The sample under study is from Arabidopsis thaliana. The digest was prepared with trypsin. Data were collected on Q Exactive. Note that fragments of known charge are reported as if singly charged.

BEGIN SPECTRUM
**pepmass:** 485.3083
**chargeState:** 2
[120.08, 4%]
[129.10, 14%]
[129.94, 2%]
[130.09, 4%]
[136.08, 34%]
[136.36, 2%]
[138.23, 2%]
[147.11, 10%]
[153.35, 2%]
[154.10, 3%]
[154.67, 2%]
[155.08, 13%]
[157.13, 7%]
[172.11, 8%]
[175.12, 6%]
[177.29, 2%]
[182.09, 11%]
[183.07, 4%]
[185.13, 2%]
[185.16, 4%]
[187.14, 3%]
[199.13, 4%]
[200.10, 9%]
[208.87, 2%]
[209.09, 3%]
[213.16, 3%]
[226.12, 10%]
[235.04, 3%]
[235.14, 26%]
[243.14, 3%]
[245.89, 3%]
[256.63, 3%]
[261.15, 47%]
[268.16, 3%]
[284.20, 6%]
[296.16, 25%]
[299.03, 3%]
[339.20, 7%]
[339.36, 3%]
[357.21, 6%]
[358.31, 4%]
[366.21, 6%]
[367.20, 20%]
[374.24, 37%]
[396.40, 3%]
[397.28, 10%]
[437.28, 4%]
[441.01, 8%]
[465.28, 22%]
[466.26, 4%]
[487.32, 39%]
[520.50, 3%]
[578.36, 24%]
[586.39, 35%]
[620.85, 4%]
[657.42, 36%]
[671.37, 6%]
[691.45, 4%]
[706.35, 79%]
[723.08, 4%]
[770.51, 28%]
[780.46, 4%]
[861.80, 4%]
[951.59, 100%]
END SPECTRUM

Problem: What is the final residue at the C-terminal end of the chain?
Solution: That is lysine (K).

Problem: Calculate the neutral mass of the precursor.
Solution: M = (m/z − 1.00728) × 2 = 968.602 Da.

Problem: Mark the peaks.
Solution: 147.11 (y1) | 261.15 (y2) | 374.24 (y3) | 487.32 (y4) | 586.39 (y5) | 657.42 (y6) | 770.51 (y7) | 200.10 (b2) | 129.10 (y1-H2O) | 130.09 (y1-NH3) | 243.14 (y2-H2O) | 357.21 (y3-NH3) | 182.09 (b2-H2O) | 183.07 (b2-NH3) | 296.16 (b3-NH3) | 366.21 (b4-H2O) | 367.20 (b4-NH3) | 465.28 (b5-H2O) | 466.26 (b5-NH3) | 578.36 (b6-H2O) | 691.45 (b7-H2O) | 172.11 (a2) | 157.13 (int(AL-CO)) | 185.13 (int(AL)) | 185.16 (int(VI-CO)) | 213.16 (int(VI)) | 284.20 (int(LAV)) | 397.28 (int(LAVI))

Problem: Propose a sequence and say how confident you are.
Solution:
* QALAVIINK: confident

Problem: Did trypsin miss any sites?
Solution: No.

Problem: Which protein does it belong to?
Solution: Vacuolar protein sorting-associated protein 41 homolog (VPS41, P93043), residues 725 to 733 (shared; other genes: 4).

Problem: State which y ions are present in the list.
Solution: y1, y2, y3, y4, y5, y6 and y7.